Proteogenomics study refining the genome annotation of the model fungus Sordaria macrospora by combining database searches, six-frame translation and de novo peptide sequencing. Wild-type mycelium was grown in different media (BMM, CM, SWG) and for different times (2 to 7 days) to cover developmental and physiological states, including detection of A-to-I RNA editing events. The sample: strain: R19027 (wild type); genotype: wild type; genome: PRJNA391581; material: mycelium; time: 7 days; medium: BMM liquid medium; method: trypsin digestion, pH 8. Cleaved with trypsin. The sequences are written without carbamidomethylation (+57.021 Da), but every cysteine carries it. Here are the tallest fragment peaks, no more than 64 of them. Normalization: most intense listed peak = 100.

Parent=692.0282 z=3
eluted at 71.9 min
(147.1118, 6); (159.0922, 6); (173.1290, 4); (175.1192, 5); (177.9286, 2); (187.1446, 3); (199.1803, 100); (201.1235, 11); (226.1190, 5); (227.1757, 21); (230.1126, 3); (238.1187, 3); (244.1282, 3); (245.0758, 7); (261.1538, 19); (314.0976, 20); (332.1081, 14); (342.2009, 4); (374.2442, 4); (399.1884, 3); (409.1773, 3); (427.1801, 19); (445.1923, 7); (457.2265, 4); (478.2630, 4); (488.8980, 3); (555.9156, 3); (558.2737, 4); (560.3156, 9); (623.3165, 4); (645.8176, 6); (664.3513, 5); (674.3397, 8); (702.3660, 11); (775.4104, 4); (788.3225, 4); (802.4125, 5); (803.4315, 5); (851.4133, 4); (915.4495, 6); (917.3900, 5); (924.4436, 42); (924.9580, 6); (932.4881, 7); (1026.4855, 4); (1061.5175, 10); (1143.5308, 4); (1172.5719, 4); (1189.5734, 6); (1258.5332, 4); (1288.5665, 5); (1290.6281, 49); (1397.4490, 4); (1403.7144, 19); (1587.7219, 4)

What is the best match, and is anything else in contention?
LIDESLLTQEEKDWLNK
ID confidence: near certain, 99%

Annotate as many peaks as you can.
147.1118 = y1, 261.1538 = y2, 374.2442 = y3, 560.3156 = y4, 803.4315 = y6, 932.4881 = y7, 1061.5175 = y8, 1189.5734 = y9, 1290.6281 = y10, 645.8176 = y10++, 1403.7144 = y11, 702.3660 = y11++, 802.4125 = y13++, 924.4436 = y15++, 227.1757 = b2, 342.2009 = b3, 558.2737 = b5, 244.1282 = y2-NH3, 915.4495 = y7-NH3, 1172.5719 = y9-NH3, 199.1803 = a2, 173.1290 = internal SL-CO, 201.1235 = internal SL, 230.1126 = internal TQ, 245.0758 = internal DE, 314.0976 = internal DES-H2O, 332.1081 = internal DES, 445.1923 = internal IDES, 159.0922 = imm. W

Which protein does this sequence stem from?
Probable Xaa-Pro aminopeptidase P (SMACR_08089, A0A8S8ZKU6), residues 639 to 655.

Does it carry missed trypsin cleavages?
1 missed: after K12.

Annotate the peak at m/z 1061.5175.
m/z 1061.5175 corresponds to y8, i.e. the last 8 residues (EEKDWLNK), charge 1+.

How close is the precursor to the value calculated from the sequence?
Calculated m/z: 692.0283; error: -0.1 ppm.